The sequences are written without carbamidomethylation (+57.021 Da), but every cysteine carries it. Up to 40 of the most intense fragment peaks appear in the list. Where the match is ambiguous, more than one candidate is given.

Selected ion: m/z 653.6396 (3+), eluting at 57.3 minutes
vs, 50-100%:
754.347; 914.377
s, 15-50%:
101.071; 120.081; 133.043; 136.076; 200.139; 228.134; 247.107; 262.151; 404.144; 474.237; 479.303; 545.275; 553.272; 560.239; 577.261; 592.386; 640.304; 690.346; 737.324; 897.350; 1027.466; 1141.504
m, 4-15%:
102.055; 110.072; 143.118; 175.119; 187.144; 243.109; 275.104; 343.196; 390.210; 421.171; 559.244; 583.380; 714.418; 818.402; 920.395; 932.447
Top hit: QYEVGLQNLCNSYQSR
Assignment confidence: 0.99
Modified residues: only the fixed ones
Formula: C82H127N25O29S
Calculated mass: 1957.8952 Da
Source protein: ATPase MORC2 (MORC2, Q9Y6X9)
Position in protein: 953-968
Observed mass: 1957.897 Da
Order taken from the database: Q1-E3, V4-G5
Ions assigned:
a1	101.071
immonium E	102.055
immonium C(cam)	133.043
immonium Y	136.076
y1	175.119
internal-NL-28	200.139
internal-NL	228.134
internal-QN	243.109
y2	262.151
b2-17	275.104
y3	390.210
b3-17	404.144
b3	421.171
y4	553.272
b5-17	560.239
b5	577.261
y5	640.304
b6	690.346
y6-17	737.324
y6	754.347
b7	818.402
y7-17	897.350
y7	914.377
b8	932.447
y8	1027.466
y9	1141.504

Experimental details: Organism of origin: Homo sapiens. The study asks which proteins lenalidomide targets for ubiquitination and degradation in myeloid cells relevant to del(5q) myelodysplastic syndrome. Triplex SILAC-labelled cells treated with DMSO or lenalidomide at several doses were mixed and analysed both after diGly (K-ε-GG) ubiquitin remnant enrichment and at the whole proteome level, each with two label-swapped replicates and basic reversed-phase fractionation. Conditions of this sample: extract: whole proteome; method: triplex SILAC (light/medium/heavy), basic reversed-phase fractionation, Q Exactive; silac mix: light DMSO, medium lenalidomide 1 uM, heavy lenalidomide 10 uM; fraction: 07. Peptides were produced with trypsin as the protease. These are HCD spectra.